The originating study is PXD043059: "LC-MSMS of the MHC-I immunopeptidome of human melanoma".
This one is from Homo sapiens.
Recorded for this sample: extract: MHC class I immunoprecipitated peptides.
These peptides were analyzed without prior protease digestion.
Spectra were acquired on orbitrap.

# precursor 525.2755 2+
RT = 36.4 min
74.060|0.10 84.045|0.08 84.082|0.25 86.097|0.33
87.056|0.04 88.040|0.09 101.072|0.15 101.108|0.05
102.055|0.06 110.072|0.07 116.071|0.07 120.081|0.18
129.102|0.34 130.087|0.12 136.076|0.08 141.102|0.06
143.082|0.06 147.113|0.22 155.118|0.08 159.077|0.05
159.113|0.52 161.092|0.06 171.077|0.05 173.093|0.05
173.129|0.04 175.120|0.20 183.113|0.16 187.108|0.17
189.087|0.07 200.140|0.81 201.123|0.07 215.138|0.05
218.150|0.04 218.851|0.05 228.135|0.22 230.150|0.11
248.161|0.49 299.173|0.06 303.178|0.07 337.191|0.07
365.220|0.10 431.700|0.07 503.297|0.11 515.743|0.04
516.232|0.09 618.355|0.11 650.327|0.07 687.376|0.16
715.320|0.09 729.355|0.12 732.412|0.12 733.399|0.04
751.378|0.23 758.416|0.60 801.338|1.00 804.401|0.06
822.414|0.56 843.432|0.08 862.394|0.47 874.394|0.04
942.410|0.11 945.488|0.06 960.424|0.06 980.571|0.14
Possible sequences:
  NIATM(ox)SIQR (confident)
Molecular formula: C42H76N14O15S
Share of listed intensity explained: 38%
Cleavages seen: 6 of 8
From protein: AP-3 complex subunit beta-1 (AP3B1, O00203)
Protein's organism: Homo sapiens
Measured neutral mass: 1048.536 Da
Order taken from the database: N1-I2, S6-I7
Ions assigned: immonium T = 74.060, immonium Q-NH3 = 84.045, immonium L/I = 86.097, a1 = 87.056, immonium Q = 101.072, y1 = 175.120, a2 = 200.140, b2 = 228.135, b3 = 299.173, y2 = 303.178, y4 = 503.297, y5 = 650.327, y6-CH4SO = 687.376, b7-H2O = 729.355, y6 = 751.378, y7-CH4SO = 758.416, y7-H2O = 804.401, y7 = 822.414